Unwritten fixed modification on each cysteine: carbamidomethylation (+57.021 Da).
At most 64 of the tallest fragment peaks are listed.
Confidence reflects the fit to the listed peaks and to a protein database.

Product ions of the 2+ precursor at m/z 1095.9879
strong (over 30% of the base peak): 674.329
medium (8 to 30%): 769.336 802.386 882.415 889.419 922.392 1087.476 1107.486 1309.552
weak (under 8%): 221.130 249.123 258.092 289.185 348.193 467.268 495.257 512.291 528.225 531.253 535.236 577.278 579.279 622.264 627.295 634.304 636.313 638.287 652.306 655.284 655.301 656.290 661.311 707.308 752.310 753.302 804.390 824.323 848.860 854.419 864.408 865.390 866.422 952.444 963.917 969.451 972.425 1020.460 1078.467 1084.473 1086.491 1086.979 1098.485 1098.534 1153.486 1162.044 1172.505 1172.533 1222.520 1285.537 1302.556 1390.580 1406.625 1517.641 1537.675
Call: TFVFCNLSDAM(ox)SQPCQAAK
Est. probability: 0.99
Chemical formula: C92H143N25O31S3
Calculated monoisotopic mass: 2189.9544 Da
Mass error: +3.1 ppm
Matched intensity: 79%
Bonds covered: 13 of 18
Measured neutral mass: 2189.961 Da
Residues the ladder does not order: T1-F2, A10-M11, C15-Q16, A17-K19
What each peak is: 221.130 a2+; 249.123 b2+; 258.092 internal-PC; 289.185 y3+; 348.193 b3+; 467.268 a4+; 495.257 b4+; 528.225 internal-PCQAA; 535.236 internal-FCNL; 577.278 y5+; 627.295 a5+; 655.284 b5+; 674.329 y6+; 752.310 b6-NH3+; 769.336 b6+; 802.386 y7+; 848.860 y15++; 854.419 a7+; 864.408 b7-H2O+; 865.390 b7-NH3+; 882.415 b7+; 889.419 y8+; 922.392 y16++; 969.451 b8+; 1084.473 b9+; 1086.979 precursor-H2O++; 1087.476 precursor-NH3++; 1107.486 y10+; 1222.520 y11+; 1285.537 b11-NH3+; 1302.556 b11+; 1309.552 y12+; 1517.641 b13+

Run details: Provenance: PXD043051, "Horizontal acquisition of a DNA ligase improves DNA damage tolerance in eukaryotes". Origin (species): Adineta vaga. Recorded for this sample: material: whole animal soluble protein extract. Peptides were generated by digestion with trypsin. Mass spectrometer: timsTOF Pro.